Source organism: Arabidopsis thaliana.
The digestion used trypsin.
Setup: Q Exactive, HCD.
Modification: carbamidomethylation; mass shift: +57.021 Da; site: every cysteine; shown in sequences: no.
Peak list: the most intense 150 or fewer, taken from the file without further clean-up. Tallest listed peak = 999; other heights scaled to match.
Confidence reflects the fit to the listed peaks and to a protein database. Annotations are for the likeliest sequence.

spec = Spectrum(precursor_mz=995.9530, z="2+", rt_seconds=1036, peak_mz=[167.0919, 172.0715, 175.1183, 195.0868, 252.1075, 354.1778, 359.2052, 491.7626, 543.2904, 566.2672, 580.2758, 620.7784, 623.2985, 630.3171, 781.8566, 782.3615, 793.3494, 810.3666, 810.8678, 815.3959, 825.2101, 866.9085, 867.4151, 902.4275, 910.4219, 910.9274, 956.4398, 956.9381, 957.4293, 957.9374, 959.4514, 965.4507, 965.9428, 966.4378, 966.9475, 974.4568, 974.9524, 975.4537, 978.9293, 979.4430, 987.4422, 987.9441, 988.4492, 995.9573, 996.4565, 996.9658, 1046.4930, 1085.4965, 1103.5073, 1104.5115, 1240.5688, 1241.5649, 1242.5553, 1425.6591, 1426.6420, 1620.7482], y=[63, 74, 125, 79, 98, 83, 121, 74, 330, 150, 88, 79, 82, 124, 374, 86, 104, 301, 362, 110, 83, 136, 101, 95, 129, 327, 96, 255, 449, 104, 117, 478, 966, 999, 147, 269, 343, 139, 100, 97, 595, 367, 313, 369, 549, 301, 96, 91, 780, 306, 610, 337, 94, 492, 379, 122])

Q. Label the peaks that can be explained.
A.
- y1, 175.1183
- y3, 359.2052
- y5, 543.2904
- y6, 630.3171
- y8, 815.3959
- y9, 902.4275
- y10, 959.4514
- y11, 1046.4930
- y12, 1103.5073
- y13, 1240.5688
- y13++, 620.7784
- y15, 1425.6591
- y16++, 781.8566
- y17++, 810.3666
- y18++, 866.9085
- y19++, 910.4219
- b1, 172.0715
- b5, 566.2672
- b6, 623.2985
- y12-H2O, 1085.4965
- b3-H2O, 354.1778
- prec-NH3++, 987.4422
- prec++, 995.9573
- internal GH-CO, 167.0919
- internal GH, 195.0868
- internal GHG, 252.1075
- y16++ 13C, 782.3615
- y17++ 13C, 810.8678
- y18++ 13C, 867.4151
- prec-NH3++ 13C, 987.9441
- prec-NH3++ 13C2, 988.4492
- prec++ 13C, 996.4565
- prec++ 13C2, 996.9658
- y12 13C, 1104.5115
- y13 13C, 1241.5649

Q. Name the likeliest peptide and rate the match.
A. [Carbamyl]-QSLGHGQHGSGSGQSPSPSR
Estimated probability: 90%
Not ruled out: none close

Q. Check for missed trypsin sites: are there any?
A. No missed sites.

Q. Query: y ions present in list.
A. y1, y3, y5, y6, y8, y9, y10, y11, y12, y13, y15, y16, y17, y18 and y19.